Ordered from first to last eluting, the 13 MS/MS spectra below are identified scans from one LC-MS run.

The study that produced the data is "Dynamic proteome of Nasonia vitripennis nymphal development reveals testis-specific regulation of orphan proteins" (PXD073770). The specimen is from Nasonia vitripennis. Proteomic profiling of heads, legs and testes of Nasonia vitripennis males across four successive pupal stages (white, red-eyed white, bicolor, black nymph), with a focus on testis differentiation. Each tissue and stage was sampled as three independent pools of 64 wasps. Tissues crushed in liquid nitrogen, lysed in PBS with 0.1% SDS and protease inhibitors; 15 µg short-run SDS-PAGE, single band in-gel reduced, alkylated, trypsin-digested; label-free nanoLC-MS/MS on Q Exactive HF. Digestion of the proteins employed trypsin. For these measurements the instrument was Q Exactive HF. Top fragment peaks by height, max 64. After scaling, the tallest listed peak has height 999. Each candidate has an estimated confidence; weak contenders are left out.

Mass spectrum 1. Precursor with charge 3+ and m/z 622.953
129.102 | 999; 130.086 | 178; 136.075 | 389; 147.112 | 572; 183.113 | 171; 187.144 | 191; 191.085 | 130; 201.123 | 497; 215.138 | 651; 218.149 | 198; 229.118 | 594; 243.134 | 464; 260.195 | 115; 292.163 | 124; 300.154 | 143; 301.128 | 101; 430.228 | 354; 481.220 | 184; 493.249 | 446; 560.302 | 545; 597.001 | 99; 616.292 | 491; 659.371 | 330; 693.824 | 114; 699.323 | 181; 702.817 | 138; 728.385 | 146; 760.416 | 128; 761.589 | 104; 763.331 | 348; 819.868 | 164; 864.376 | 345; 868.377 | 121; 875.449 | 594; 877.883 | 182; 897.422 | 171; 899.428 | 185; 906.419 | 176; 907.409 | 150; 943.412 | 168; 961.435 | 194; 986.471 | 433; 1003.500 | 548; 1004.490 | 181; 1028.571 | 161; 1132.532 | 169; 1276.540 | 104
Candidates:
  LDAYKADEPTM(+15.99)GEGPEK	confident
PTMs: oxidation on M11
Cleavages seen: 10 of 16
Measured neutral mass: 1865.837 Da
Peak annotations: 129.102 = y1-H2O+; 229.118 = b2+; 147.112 = y1+; 201.123 = a2+; 616.292 = y6+; 136.075 = Y immonium; 430.228 = y4+; 763.331 = y7+; 864.376 = y8+; 961.435 = y9+; 481.220 = y9++; 130.086 = y1-NH3+; 906.419 = b8+; 943.412 = y9-H2O+; 819.868 = y15++; 300.154 = b3+; 702.817 = y13++; 292.163 = int(YK); 868.377 = y16-H2O++; 1276.540 = y12+
Further peaks fit a co-eluting peptide: IEQDTVNVEAK, 2+, precursor 623.32. Ions: 218.149 = y2+; 243.134 = b2+; 560.302 = y5+; 659.371 = y6+; 760.416 = y7+; 875.449 = y8+; 1003.500 = y9+

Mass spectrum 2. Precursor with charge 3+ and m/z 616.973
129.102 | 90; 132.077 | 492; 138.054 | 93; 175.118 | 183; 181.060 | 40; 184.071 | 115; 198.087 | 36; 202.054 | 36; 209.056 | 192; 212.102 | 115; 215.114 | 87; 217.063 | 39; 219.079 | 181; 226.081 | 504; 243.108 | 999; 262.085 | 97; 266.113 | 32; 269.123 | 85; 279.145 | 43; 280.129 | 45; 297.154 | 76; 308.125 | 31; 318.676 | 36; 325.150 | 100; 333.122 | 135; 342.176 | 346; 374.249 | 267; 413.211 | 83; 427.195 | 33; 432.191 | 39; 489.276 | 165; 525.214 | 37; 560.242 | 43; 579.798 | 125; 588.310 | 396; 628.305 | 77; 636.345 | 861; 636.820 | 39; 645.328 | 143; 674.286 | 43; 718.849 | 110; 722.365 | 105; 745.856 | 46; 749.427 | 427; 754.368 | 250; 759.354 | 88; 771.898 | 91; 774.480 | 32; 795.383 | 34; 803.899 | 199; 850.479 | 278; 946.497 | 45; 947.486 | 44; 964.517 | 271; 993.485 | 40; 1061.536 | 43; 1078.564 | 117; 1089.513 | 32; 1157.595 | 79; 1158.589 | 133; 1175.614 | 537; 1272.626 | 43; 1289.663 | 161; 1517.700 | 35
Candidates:
  NQVAM(+15.99)NPNNTIFDAKR	confident
PTMs: oxidation on M5
Cleavages seen: 13 of 15
Measured neutral mass: 1847.897 Da
Peak annotations: 243.108 = b2+; 636.345 = y5+; 1175.614 = y10+; 226.081 = b2-NH3+; 749.427 = y6+; 588.310 = y10++; 342.176 = b3+; 850.479 = y7+; 964.517 = y8+; 374.249 = y3+; 754.368 = y13++; 803.899 = y14++; 175.118 = y1+; 219.079 = int(AM(+15.99)); 489.276 = y4+; 1289.663 = y11+; 645.328 = y11++; 333.122 = int(AM(+15.99)N); 1158.589 = y10-NH3+; 579.798 = y10-NH3++; 1078.564 = y9+; 212.102 = int(NP); 718.849 = y12++; 722.365 = y13-CH4SO++; 325.150 = b3-NH3+; 262.085 = int(M(+15.99)N); 771.898 = y14-CH4SO++; 215.114 = a2+; 413.211 = b4+; 1157.595 = y10-H2O+; 745.856 = y13-NH3++; 947.486 = y8-NH3+; 1272.626 = y11-NH3+; 674.286 = b6+; 1061.536 = y9-NH3+; 560.242 = b5+; 432.191 = int(VAM(+15.99)N); 636.820 = y11-NH3++; 318.676 = y5++; 795.383 = y14-NH3++; 427.195 = int(PNNT)

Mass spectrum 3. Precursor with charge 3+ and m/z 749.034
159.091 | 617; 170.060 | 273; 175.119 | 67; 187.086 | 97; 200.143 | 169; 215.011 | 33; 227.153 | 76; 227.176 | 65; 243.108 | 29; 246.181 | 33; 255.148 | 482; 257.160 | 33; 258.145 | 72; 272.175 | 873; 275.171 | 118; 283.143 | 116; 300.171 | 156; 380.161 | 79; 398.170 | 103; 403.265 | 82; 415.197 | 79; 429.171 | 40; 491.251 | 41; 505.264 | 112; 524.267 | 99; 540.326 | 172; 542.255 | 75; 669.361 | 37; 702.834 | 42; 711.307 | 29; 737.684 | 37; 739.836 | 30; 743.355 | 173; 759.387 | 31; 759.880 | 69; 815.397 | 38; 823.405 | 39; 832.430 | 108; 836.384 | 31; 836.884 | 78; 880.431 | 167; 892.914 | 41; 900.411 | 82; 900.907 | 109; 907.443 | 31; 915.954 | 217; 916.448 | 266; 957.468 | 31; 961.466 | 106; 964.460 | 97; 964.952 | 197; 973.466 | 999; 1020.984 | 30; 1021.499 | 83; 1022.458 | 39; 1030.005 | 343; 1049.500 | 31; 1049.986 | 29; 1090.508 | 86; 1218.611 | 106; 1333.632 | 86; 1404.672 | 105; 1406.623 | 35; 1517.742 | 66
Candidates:
  WLDANQLADKEEYEHKQK	confident
PTMs: none
Cleavages seen: 17 of 17
Measured neutral mass: 2244.080 Da
Peak annotations: 973.466 = y16++; 272.175 = a2+; 159.091 = W immonium; 1030.005 = y17++; 916.448 = y15++ 13C; 915.954 = y15++; 964.952 = y16-NH3++; 743.355 = p-NH3+++; 540.326 = y4+; 880.431 = y14++; 300.171 = b2+; 275.171 = y2+; 832.430 = y6+; 1218.611 = y9+; 961.466 = y7+; 1404.672 = y11+; 964.460 = y16-H2O++; 1333.632 = y10+; 1090.508 = y8+; 1021.499 = y17-NH3++; 403.265 = y3+; 415.197 = b3+; 258.145 = y2-NH3+; 1517.742 = y12+; 702.834 = y11++; 429.171 = int(DANQ); 823.405 = y13++; 815.397 = y6-NH3+; 669.361 = y5+; 257.160 = y2-H2O+; 759.387 = y12++; 907.443 = y15-NH3++; 1020.984 = y17-H2O++; 711.307 = b6-NH3+; 243.108 = int(NQ); 1049.986 = b17++

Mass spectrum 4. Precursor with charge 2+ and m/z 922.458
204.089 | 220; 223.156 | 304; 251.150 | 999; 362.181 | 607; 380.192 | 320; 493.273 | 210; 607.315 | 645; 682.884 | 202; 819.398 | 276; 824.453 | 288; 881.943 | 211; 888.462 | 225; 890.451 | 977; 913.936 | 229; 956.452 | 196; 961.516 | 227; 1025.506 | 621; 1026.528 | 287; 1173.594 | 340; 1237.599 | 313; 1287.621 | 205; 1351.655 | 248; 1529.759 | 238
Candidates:
  HLEINPDHPIM(+15.99)ENLR	fairly confident
PTMs: oxidation on M11
Cleavages seen: 6 of 14
Measured neutral mass: 1842.901 Da
Peak annotations: 251.150 = b2+; 607.315 = b5+; 1025.506 = y8+; 362.181 = b3-H2O+; 1173.594 = y10-CH4SO+; 380.192 = b3+; 1237.599 = y10+; 223.156 = a2+; 819.398 = b7+; 1351.655 = y11+; 1529.759 = y13-CH4SO+; 913.936 = p-NH3++; 961.516 = y8-CH4SO+; 888.462 = y7+; 493.273 = b4+; 956.452 = b8+

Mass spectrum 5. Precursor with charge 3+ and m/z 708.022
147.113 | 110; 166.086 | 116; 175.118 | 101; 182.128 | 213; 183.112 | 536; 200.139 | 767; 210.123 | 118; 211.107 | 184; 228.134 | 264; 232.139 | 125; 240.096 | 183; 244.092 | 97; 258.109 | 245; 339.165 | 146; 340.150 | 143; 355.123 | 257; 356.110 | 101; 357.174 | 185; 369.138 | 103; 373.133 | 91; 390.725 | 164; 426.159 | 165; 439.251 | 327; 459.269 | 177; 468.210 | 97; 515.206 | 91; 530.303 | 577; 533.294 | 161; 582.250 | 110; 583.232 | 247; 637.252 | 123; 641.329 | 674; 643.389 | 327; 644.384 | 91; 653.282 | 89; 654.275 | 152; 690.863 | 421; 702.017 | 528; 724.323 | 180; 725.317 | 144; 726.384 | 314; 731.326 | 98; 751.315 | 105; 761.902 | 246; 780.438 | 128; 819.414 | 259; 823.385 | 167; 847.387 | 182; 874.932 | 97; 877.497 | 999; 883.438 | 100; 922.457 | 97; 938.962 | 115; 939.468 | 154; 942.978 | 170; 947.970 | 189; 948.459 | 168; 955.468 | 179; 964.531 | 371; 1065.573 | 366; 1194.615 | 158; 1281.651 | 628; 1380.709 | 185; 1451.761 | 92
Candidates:
  QVEQDAAVSETSPHIANIGR	confident
PTMs: none
Cleavages seen: 17 of 19
Measured neutral mass: 2121.044 Da
Peak annotations: 877.497 = y8+; 200.139 = a2+; 641.329 = y12++; 1281.651 = y12+; 530.303 = y5+; 702.017 = p-H2O+++; 690.863 = y13++; 964.531 = y9+; 1065.573 = y10+; 439.251 = y8++; 643.389 = y6+; 726.384 = y14++; 228.134 = b2+; 819.414 = y16++; 355.123 = int(EQD-H2O); 583.232 = b5-NH3+; 761.902 = y15++; 258.109 = int(EQ); 947.970 = y18++; 1380.709 = y13+; 357.174 = b3+; 211.107 = b2-NH3+; 240.096 = int(EQ-H2O); 724.323 = b7-H2O+; 459.269 = y4+; 823.385 = b8-H2O+; 390.725 = y7++; 533.294 = y10++; 1194.615 = y11+; 939.468 = y18-H2O++ 13C; 654.275 = b6-NH3+; 339.165 = b3-H2O+; 725.317 = b7-NH3+; 340.150 = b3-NH3+; 780.438 = y7+; 232.139 = y2+; 210.123 = b2-H2O+; 938.962 = y18-H2O++; 582.250 = b5-H2O+; 175.118 = y1+; 883.438 = y17++; 731.326 = b14-H2O++; 874.932 = y17-NH3++; 468.210 = b4-NH3+; 244.092 = int(QD); 1451.761 = y14+; 373.133 = int(EQD); 653.282 = b6-H2O+

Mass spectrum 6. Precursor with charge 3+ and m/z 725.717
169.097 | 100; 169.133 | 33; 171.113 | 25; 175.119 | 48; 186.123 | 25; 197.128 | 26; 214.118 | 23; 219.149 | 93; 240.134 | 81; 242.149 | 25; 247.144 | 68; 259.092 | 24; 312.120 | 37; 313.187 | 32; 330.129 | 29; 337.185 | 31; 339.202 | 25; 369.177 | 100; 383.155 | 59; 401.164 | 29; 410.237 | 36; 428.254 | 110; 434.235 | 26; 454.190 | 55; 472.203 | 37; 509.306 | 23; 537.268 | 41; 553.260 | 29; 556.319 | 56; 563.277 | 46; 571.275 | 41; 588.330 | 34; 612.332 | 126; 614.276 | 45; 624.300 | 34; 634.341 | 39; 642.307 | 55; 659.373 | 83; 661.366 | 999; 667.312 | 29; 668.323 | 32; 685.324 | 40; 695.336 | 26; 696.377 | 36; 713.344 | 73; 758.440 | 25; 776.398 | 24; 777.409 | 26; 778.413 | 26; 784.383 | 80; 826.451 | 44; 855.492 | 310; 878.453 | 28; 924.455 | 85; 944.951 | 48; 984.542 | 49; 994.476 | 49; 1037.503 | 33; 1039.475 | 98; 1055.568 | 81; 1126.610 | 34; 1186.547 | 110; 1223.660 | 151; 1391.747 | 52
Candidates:
  EEAAAVAAAPAPAAEPVAAAVAEK	confident
PTMs: none
Cleavages seen: 16 of 23
Measured neutral mass: 2174.129 Da
Peak annotations: 855.492 = y9+; 1223.660 = y13+; 612.332 = y13++; 428.254 = y9++; 369.177 = int(PAAE); 659.373 = y7+; 240.134 = int(AAP); 1055.568 = y11+; 784.383 = b9+; 713.344 = b8+; 383.155 = b4-H2O+; 642.307 = b7+; 454.190 = b5-H2O+; 1391.747 = y15+; 984.542 = y10+; 537.268 = int(PAPAAE); 571.275 = b6+; 472.203 = b5+; 312.120 = b3-H2O+; 696.377 = y15++; 410.237 = int(PVAAA); 624.300 = b7-H2O+; 1126.610 = y12+; 588.330 = y6+; 313.187 = int(AAAV); 337.185 = int(APAP); 401.164 = b4+; 330.129 = b3+; 553.260 = b6-H2O+; 695.336 = b8-H2O+; 242.149 = int(AAV); 339.202 = int(PVAA); 758.440 = y8+; 259.092 = b2+; 214.118 = int(AAA); 509.306 = int(PVAAAV)
Further peaks fit a co-eluting peptide: EC(+57.02)NNPIHLTVDTTLEGTTR, 3+, precursor 724.35. Ions: 175.119 = y1+; 434.235 = y4+; 563.277 = y5+; 777.409 = y7+; 878.453 = y8+

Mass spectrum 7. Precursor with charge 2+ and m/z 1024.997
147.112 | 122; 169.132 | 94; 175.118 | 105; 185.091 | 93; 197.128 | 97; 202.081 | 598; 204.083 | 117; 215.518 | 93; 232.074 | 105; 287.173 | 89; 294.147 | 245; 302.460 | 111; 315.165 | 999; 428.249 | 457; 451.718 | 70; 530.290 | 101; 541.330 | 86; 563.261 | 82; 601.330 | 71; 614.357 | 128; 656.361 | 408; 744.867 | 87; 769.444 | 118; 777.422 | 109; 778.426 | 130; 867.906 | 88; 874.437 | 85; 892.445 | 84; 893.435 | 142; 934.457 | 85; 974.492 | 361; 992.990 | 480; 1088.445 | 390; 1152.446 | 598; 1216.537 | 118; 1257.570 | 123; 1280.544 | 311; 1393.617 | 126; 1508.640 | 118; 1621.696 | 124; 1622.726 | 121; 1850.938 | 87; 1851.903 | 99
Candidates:
  SNIILDIKPWDDETDM(+15.99)K	confident
PTMs: oxidation on M16
Cleavages seen: 9 of 16
Measured neutral mass: 2047.979 Da
Peak annotations: 315.165 = b3+; 1152.446 = y9+; 202.081 = b2+; 992.990 = p-CH4SO++; 428.249 = b4+; 656.361 = b6+; 1088.445 = y9-CH4SO+; 1280.544 = y10+; 294.147 = y2+; 1393.617 = y11+; 147.112 = y1+; 769.444 = b7+; 1508.640 = y12+; 1216.537 = y10-CH4SO+; 287.173 = a3+; 867.906 = y14++; 541.330 = b5+

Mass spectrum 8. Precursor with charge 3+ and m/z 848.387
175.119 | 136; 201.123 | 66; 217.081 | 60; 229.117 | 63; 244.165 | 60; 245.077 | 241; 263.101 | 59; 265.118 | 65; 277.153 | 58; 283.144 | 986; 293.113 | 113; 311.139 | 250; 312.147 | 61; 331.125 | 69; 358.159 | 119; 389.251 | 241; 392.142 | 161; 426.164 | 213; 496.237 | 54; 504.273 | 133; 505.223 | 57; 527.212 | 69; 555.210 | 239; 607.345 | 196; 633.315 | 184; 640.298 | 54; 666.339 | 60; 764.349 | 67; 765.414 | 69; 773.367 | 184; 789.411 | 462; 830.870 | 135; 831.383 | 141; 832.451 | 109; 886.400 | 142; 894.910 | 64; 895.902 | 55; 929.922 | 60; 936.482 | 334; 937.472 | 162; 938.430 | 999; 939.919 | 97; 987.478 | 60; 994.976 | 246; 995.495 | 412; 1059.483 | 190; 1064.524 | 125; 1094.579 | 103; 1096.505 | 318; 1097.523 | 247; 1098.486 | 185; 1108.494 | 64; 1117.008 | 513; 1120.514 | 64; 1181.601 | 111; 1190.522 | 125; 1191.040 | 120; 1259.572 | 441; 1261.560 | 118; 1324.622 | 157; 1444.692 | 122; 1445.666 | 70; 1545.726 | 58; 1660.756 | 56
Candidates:
  YFDEISQDTGKYC(+57.02)FGVEDTLR	confident
PTMs: carbamidomethylation on C13
Cleavages seen: 17 of 20
Measured neutral mass: 2542.139 Da
Peak annotations: 938.430 = y16++; 283.144 = a2+; 1117.008 = y19++; 789.411 = y7+; 1259.572 = y10+; 936.482 = y8+; 1096.505 = y9+; 311.139 = b2+; 994.976 = y17++; 245.077 = int(DE); 389.251 = y3+; 555.210 = b4+; 426.164 = b3+; 1059.483 = y18++; 633.315 = y5+; 773.367 = y13++; 392.142 = int(FDE); 886.400 = y15-NH3++; 175.119 = y1+; 830.870 = y14++; 504.273 = y4+; 1190.522 = y20++; 1444.692 = y12+; 358.159 = int(DEI); 331.125 = int(SQD); 527.212 = a4+; 201.123 = int(IS); 1108.494 = y19-NH3++; 894.910 = y15++; 229.117 = int(VE); 217.081 = int(DT); 929.922 = y16-NH3++; 263.101 = int(FD); 1545.726 = y13+; 1660.756 = y14+

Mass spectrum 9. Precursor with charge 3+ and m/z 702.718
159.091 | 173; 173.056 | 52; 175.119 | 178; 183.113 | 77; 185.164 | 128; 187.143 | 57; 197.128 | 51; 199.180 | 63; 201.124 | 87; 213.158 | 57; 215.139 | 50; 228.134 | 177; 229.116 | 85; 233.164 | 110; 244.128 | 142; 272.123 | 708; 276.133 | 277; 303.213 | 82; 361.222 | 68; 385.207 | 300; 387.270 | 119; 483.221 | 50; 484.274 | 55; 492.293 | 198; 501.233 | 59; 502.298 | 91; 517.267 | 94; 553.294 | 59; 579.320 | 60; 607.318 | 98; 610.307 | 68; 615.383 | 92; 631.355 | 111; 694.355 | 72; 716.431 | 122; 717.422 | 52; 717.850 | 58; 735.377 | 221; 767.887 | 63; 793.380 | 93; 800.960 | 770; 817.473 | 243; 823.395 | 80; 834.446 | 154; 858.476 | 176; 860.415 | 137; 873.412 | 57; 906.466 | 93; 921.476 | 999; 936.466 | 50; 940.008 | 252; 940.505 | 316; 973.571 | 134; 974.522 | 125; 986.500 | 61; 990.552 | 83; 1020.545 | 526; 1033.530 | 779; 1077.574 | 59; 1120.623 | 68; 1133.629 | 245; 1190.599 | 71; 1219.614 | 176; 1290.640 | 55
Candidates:
  AGVYDPNRIFGVTTLDIVR	confident
PTMs: none
Cleavages seen: 13 of 18
Measured neutral mass: 2105.132 Da
Peak annotations: 800.960 = y14++; 940.505 = y16++ 13C; 940.008 = y16++; 817.473 = y7+; 175.119 = y1+; 228.134 = b3+; 858.476 = y15++; 973.571 = y9+; 716.431 = y6+; 387.270 = y3+; 615.383 = y5+; 502.298 = y4+; 1190.599 = b11+; 1120.623 = y10+; 986.500 = b9+; 873.412 = b8+

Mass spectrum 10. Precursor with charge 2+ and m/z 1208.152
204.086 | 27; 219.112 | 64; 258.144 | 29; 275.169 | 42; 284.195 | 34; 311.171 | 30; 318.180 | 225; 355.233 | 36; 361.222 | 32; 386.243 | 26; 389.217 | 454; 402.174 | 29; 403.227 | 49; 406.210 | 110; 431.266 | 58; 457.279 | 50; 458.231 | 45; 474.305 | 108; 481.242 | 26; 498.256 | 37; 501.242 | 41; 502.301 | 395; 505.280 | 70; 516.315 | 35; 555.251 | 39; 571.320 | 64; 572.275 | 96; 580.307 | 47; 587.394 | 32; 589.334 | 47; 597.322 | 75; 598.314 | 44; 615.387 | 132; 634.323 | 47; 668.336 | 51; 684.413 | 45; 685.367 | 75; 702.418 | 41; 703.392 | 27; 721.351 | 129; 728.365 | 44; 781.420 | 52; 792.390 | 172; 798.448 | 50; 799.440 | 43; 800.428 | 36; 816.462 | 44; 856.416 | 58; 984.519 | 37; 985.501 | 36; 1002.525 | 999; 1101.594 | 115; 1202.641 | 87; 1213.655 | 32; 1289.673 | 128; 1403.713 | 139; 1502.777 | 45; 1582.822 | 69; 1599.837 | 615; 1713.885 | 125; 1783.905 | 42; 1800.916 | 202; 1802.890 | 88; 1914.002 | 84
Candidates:
  AFVAIISNPVNSTVPIASEVMQK	confident
PTMs: none
Cleavages seen: 19 of 22
Measured neutral mass: 2414.289 Da
Peak annotations: 1002.525 = y9+; 1599.837 = y15+; 389.217 = b4+; 502.301 = b5+; 318.180 = b3+; 1800.916 = y17+; 792.390 = y7+; 1403.713 = y13+; 615.387 = b6+; 721.351 = y6+; 1289.673 = y12+; 1713.885 = y16+; 1101.594 = y10+; 406.210 = y3+; 474.305 = a5+; 1202.641 = y11+; 1914.002 = y18+; 597.322 = int(PIASEV); 505.280 = y4+; 1582.822 = y15-NH3+; 219.112 = b2+; 431.266 = int(FVAI); 798.448 = b8-H2O+; 634.323 = y5+; 684.413 = b7-H2O+; 1502.777 = y14+; 816.462 = b8+; 598.314 = int(PVNSTV); 799.440 = b8-NH3+; 1783.905 = y17-NH3+; 275.169 = y2+; 702.418 = b7+; 498.256 = int(PIASE); 984.519 = y9-H2O+; 800.428 = y15++; 985.501 = y9-NH3+; 284.195 = int(VAI); 361.222 = a4+; 587.394 = a6+; 1213.655 = b12+; 311.171 = int(NPV); 258.144 = y2-NH3+

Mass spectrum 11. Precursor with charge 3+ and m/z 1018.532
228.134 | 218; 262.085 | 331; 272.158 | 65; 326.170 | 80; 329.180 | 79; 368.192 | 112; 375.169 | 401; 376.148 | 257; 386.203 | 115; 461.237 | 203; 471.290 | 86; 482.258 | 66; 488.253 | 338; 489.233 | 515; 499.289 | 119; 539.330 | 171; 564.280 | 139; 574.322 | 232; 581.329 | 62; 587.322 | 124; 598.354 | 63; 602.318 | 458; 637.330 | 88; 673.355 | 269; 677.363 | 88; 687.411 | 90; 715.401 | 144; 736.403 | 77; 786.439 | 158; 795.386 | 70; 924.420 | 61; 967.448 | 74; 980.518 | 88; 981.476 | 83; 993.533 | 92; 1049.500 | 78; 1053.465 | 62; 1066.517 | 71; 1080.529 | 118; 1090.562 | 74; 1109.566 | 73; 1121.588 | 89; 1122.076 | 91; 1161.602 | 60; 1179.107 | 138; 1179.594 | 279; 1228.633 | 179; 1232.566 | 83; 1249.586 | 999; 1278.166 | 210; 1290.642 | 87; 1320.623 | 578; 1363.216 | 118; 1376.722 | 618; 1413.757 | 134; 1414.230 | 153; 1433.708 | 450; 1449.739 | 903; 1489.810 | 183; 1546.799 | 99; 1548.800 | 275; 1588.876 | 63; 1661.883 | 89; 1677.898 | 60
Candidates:
  NLTGIVVDSGDGVTHVIPVAEGFVIGSC(+57.02)IK	fairly confident
PTMs: carbamidomethylation on C28
Cleavages seen: 14 of 29
Measured neutral mass: 3052.574 Da
Peak annotations: 1376.722 = y13+; 228.134 = b2+; 1278.166 = y25++; 1489.810 = y14+; 1228.633 = y24++; 786.439 = y15-NH3++; 564.280 = y5+; 1179.107 = y23++; 1413.757 = y28++; 499.289 = b5+; 1363.216 = y27++; 386.203 = b4+; 368.192 = b4-H2O+; 1546.799 = b16-H2O+; 1121.588 = y22++; 677.363 = y6+; 980.518 = y9+; 471.290 = a5+; 329.180 = b3+; 736.403 = y14-H2O++; 1109.566 = y10+; 482.258 = b5-NH3+; 598.354 = b6+; 1588.876 = y15+; 581.329 = b6-NH3+; 1677.898 = b17+

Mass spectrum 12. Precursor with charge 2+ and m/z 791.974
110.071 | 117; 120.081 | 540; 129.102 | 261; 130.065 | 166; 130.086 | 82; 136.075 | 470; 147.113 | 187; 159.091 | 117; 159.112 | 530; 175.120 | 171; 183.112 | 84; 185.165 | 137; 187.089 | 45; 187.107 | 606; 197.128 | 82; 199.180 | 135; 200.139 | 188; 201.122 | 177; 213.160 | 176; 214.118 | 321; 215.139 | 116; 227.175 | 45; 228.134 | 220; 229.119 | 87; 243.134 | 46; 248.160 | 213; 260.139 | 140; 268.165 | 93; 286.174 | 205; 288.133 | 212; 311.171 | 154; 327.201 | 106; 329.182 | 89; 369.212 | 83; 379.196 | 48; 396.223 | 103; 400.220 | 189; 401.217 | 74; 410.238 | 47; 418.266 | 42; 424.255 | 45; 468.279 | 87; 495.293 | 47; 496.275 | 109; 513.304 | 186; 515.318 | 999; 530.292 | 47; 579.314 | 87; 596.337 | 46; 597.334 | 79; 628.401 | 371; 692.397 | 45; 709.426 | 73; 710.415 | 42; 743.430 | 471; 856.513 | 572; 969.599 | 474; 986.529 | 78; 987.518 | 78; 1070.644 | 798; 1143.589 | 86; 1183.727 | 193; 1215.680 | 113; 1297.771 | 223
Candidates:
  SVVNLTLIDLPGITK	confident
PTMs: none
Cleavages seen: 12 of 14
Measured neutral mass: 1581.933 Da
Peak annotations: 515.318 = y5+; 1070.644 = y10+; 187.107 = b2+; 856.513 = y8+; 159.112 = a2+; 969.599 = y9+; 743.430 = y7+; 628.401 = y6+; 214.118 = int(VN); 129.102 = y1-H2O+; 1297.771 = y12+; 228.134 = int(NL); 248.160 = y2+; 286.174 = b3+; 1183.727 = y11+; 400.220 = b4+; 200.139 = int(NL-CO); 147.113 = y1+; 513.304 = b5+; 201.122 = int(ID-CO); 311.171 = int(NLT-H2O); 199.180 = int(LI-CO); 215.139 = int(LT); 496.275 = b5-NH3+; 327.201 = int(VNL); 268.165 = b3-H2O+; 329.182 = int(NLT); 229.119 = int(ID); 369.212 = int(PGIT); 197.128 = int(LT-H2O); 130.086 = y1-NH3+; 709.426 = b7-H2O+; 495.293 = b5-H2O+; 596.337 = b6-H2O+; 227.175 = int(LI); 418.266 = y4+

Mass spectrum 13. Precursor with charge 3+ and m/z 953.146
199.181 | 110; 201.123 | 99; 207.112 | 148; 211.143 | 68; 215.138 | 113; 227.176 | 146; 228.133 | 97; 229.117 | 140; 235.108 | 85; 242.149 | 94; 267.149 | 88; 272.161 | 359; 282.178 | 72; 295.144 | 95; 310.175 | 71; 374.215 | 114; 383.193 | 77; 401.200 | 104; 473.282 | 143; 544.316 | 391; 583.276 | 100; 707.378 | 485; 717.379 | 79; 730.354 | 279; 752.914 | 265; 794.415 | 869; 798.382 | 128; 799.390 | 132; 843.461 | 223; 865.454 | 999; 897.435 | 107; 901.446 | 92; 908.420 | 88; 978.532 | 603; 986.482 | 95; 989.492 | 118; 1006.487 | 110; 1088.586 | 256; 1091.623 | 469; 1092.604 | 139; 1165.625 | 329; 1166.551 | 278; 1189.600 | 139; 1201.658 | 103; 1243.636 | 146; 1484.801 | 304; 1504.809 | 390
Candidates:
  SAILTDEIYC(+57.02)PSETSVLLASYAVQAR	fairly confident
PTMs: carbamidomethylation on C10
Cleavages seen: 12 of 25
Measured neutral mass: 2856.416 Da
Peak annotations: 865.454 = y8+; 794.415 = y7+; 978.532 = y9+; 707.378 = y6+; 1091.623 = y10+; 544.316 = y5+; 272.161 = b3+; 730.354 = b7+; 1166.551 = b10+; 843.461 = b8+; 207.112 = int(YA-CO); 227.176 = int(IL); 473.282 = y4+; 374.215 = y3+; 215.138 = int(LT); 199.181 = int(IL-CO); 228.133 = int(VQ); 235.108 = int(YA)